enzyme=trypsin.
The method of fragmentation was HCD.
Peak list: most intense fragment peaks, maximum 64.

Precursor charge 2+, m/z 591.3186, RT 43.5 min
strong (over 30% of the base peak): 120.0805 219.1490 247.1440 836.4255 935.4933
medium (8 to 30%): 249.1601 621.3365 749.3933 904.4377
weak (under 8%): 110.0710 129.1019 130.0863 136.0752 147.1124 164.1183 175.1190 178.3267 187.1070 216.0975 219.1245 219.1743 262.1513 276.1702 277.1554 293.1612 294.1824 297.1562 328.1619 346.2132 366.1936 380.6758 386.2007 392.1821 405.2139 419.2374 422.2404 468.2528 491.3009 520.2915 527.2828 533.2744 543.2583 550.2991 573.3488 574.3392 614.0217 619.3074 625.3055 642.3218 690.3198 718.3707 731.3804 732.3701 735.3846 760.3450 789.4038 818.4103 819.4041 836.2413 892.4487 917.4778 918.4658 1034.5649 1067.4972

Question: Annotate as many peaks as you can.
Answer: 147.1124 is y1; 294.1824 is y2; 422.2404 is y3; 550.2991 is y4; 621.3365 is y5; 749.3933 is y6; 836.4255 is y7; 935.4933 is y8; 468.2528 is y8++; 1034.5649 is y9; 247.1440 is b2; 346.2132 is b3; 129.1019 is y1-H2O; 130.0863 is y1-NH3; 276.1702 is y2-H2O; 277.1554 is y2-NH3; 405.2139 is y3-NH3; 533.2744 is y4-NH3; 732.3701 is y6-NH3; 818.4103 is y7-H2O; 819.4041 is y7-NH3; 917.4778 is y8-H2O; 918.4658 is y8-NH3; 219.1490 is a2; 187.1070 is int. VS; 216.0975 is int. SQ; 328.1619 is int. QAQ; 386.2007 is int. VSQA; 120.0805 is Imm-F

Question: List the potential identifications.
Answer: FVVSQAQQFK
ID confidence: 99%
Competing matches: none

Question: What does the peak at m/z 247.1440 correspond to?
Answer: The peak at m/z 247.1440 is assigned to b2, which represents the first 2 residues (FV), charge 1+.

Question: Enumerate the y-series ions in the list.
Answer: y1, y2, y3, y4, y5, y6, y7, y8 and y9.

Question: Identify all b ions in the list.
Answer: b2 and b3.